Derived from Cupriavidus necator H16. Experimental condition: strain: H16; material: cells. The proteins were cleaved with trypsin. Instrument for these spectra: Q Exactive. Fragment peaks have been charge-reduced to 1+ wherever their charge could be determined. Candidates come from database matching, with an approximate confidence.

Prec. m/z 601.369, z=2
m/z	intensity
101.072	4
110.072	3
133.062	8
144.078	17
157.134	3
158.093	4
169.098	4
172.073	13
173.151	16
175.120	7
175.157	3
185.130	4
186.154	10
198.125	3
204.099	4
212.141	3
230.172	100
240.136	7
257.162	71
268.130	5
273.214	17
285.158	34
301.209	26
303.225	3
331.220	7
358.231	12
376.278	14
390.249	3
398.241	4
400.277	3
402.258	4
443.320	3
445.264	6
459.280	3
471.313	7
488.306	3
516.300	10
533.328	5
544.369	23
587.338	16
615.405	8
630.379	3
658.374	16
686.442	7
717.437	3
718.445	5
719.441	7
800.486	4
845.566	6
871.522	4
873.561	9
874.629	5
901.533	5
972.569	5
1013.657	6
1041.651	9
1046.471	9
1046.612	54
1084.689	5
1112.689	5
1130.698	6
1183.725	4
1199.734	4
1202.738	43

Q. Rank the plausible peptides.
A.
#1 (+229.16)-AGSAAAPAK(+229.16) 0.99

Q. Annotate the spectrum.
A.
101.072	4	?
110.072	3	?
133.062	8	?
144.078	17	?
157.134	3	?
158.093	4	?
169.098	4	?
172.073	13	?
173.151	16	?
175.120	7	?
175.157	3	?
185.130	4	?
186.154	10	?
198.125	3	?
204.099	4	?
212.141	3	?
230.172	100	cleaved tag
240.136	7	internal-AAP
257.162	71	?
268.130	5	?
273.214	17	a1
285.158	34	?
301.209	26	b1
303.225	3	?
331.220	7	?
358.231	12	b2
376.278	14	y1
390.249	3	?
398.241	4	?
400.277	3	?
402.258	4	?
443.320	3	?
445.264	6	b3
459.280	3	?
471.313	7	?
488.306	3	a4
516.300	10	b4
533.328	5	?
544.369	23	y3
587.338	16	b5
615.405	8	y4
630.379	3	a6
658.374	16	b6
686.442	7	y5
717.437	3	?
718.445	5	?
719.441	7	?
800.486	4	?
845.566	6	?
871.522	4	?
873.561	9	?
874.629	5	?
901.533	5	y8
972.569	5	?
1013.657	6	?
1041.651	9	?
1046.471	9	?
1046.612	54	?
1084.689	5	?
1112.689	5	?
1130.698	6	?
1183.725	4	?
1199.734	4	?
1202.738	43	?